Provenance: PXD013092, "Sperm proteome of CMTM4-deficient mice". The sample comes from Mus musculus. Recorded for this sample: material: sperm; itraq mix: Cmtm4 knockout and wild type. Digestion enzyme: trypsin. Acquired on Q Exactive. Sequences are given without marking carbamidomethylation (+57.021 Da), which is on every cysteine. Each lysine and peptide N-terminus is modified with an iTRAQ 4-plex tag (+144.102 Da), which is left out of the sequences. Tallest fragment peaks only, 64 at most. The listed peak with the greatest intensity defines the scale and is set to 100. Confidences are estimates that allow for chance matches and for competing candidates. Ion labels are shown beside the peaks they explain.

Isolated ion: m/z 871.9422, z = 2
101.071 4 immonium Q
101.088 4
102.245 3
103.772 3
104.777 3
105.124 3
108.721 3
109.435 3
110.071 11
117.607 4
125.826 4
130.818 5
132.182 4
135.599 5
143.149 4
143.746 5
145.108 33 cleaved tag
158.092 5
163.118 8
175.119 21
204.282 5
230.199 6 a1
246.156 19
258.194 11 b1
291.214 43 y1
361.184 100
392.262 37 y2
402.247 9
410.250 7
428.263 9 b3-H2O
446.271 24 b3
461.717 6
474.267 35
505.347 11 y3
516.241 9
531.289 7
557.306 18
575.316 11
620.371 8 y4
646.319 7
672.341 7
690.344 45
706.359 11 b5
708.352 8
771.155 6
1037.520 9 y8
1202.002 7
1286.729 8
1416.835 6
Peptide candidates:
1. LTSMESQSDDITK [0.95]
Mods: only the fixed ones | Elemental formula: C66[13C]6H123N17[15N]2O28S | Theoretical neutral mass: 1741.8648 Da | Matched intensity: 33% | Cleavages seen: 7 of 12 | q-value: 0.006 | From protein: Dynein axonemal intermediate chain 1 (Dnai1, Q8C0M8) | Position in protein: 267-279 | Precursor neutral mass: 1741.870 Da